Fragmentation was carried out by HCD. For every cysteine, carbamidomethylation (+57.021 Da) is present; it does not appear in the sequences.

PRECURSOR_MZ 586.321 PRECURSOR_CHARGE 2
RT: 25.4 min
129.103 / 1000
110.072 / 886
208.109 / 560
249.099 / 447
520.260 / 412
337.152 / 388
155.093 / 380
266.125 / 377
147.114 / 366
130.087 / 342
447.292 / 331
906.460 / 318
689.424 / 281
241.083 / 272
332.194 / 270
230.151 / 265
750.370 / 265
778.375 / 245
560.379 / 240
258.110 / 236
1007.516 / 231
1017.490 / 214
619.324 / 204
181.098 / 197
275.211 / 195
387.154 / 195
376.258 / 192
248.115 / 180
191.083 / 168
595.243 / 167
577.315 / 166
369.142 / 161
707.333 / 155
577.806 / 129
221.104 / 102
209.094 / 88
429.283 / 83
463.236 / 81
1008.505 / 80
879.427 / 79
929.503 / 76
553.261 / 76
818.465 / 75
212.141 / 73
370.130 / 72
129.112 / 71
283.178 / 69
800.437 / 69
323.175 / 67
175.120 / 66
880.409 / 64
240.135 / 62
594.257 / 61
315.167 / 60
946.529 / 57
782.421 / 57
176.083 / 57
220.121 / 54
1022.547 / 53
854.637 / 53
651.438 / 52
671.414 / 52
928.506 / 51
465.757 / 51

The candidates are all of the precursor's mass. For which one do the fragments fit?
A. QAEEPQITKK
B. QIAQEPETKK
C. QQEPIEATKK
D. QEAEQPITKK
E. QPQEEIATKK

QPQEEIATKK, candidate E. Match counts for b and y ions: 3 for A, 4 for B, 5 for C, 4 for D and 8 for E.

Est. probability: 99%
Labelled peaks: {"129.103": "y1-H2O", "130.087": "y1-NH3", "147.114": "y1", "208.109": "b2-H2O", "209.094": "b2-NH3", "275.211": "y2", "337.152": "b3-NH3", "369.142": "int QEE-H2O", "376.258": "y3", "387.154": "int QEE", "429.283": "y4-H2O", "447.292": "y4", "560.379": "y5", "577.315": "prec-H2O²⁺", "577.806": "prec-NH3²⁺", "594.257": "b5-H2O", "595.243": "b5-NH3", "671.414": "y6-H2O", "689.424": "y6", "707.333": "b6-H2O", "778.375": "b7-H2O", "818.465": "y7", "879.427": "b8-H2O", "880.409": "b8-NH3", "928.506": "y8-H2O", "929.503": "y8-NH3", "946.529": "y8", "1007.516": "b9-H2O", "1008.505": "b9-NH3"}